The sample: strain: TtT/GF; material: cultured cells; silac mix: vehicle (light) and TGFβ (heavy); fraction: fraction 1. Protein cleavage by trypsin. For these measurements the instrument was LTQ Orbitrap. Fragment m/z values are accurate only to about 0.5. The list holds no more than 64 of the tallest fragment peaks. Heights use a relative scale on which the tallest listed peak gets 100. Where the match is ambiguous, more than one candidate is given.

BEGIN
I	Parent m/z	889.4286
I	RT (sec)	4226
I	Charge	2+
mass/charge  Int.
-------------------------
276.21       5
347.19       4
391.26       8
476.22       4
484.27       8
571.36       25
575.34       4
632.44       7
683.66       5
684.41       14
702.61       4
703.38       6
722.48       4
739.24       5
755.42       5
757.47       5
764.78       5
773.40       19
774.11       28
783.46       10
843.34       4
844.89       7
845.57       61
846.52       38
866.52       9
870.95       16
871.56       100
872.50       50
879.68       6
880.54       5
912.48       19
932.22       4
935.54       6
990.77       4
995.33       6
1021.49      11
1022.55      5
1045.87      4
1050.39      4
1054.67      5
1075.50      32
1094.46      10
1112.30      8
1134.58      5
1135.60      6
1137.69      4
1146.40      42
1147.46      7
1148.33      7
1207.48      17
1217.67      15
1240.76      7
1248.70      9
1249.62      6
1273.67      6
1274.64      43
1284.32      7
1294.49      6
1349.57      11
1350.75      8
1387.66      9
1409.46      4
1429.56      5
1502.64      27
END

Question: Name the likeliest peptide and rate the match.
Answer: FQDLGAAYEVLSDSEK[Label:13C(6)]
Reliability: 99%

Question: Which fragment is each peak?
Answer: 484.27 y4; 571.36 y5 +S; 684.41 y6 +L; 783.46 y7 +V; 912.48 y8 +E; 1075.50 y9 +Y; 1146.40 y10 +A; 1217.67 y11 +A; 1274.64 y12 +G; 1387.66 y13 +L; 1502.64 y14 +D; 276.21 b2 +FQ; 391.26 b3 +D; 632.44 b6 +LGA; 703.38 b7 +A; 866.52 b8 +Y; 995.33 b9 +E; 1094.46 b10 +V; 1207.48 b11 +L; 1294.49 b12 +S; 476.22 a4; 1147.46 y10 M+1

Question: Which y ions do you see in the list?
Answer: y4, y5, y6, y7, y8, y9, y10, y11, y12, y13 and y14.

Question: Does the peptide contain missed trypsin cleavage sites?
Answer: No site was missed.

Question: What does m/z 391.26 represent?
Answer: The peak at m/z 391.26 is the ion b3, which here means the first 3 residues (FQD), charge 1+.